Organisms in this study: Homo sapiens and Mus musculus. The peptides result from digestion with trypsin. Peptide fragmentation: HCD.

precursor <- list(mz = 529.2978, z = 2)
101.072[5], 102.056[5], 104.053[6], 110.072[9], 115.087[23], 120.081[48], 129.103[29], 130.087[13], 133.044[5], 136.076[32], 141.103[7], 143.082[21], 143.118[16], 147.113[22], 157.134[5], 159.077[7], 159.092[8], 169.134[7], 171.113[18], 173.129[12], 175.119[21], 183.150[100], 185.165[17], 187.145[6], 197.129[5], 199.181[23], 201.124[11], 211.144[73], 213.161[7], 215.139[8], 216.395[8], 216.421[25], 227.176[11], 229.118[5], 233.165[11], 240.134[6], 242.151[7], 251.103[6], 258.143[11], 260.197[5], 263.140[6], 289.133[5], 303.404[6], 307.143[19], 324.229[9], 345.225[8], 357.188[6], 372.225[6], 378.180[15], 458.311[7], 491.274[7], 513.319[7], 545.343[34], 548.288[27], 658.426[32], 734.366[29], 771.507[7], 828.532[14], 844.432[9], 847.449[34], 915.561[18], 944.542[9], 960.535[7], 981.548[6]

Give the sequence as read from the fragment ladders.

The 2+ precursor ion, m/z 529.2978, has neutral mass 1056.581 Da.

Reading the y ions from the C-terminus, with water plus a proton (19.018) as the start:
y1 147.113: +128.095 = K
y2 307.143: +160.030 = C(+57.02)
y3 378.180: +71.037 = A
y5 548.288: +170.108 = possibly A + V, or G + L/I (order not shown)
y6 734.366: +186.078 = W
y7 847.449: +113.083 = L/I
y8 960.535: +113.086 = L/I
From the last y ion to the whole peptide (MH+): 97.05 = P

The b ions, taken from the N-terminus, build up from a proton (1.007):
b2 211.144: +210.137 = possibly L/I + P (order not shown)
b3 324.229: +113.085 = L/I

Together the steps give PLLW[170.108 Da]AC[+57.0215]K, with each open stretch written as its mass. Leu and Ile weigh the same, so both are written L.

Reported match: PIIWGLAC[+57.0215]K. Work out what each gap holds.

- GL: calculated 170.106, observed 170.108
Its calculated mass is 1056.579 Da, and the precursor gives 1056.581.

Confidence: almost certain, 99%
Ions assigned: 129.103 y1-H2O, 130.087 y1-NH3, 133.044 immonium C(cam), 147.113 y1, 159.092 immonium W, 183.150 a2, 211.144 b2, 242.151 int. GLA, 289.133 y2-H2O, 307.143 y2, 324.229 b3, 378.180 y3, 548.288 y5, 734.366 y6, 847.449 y7, 960.535 y8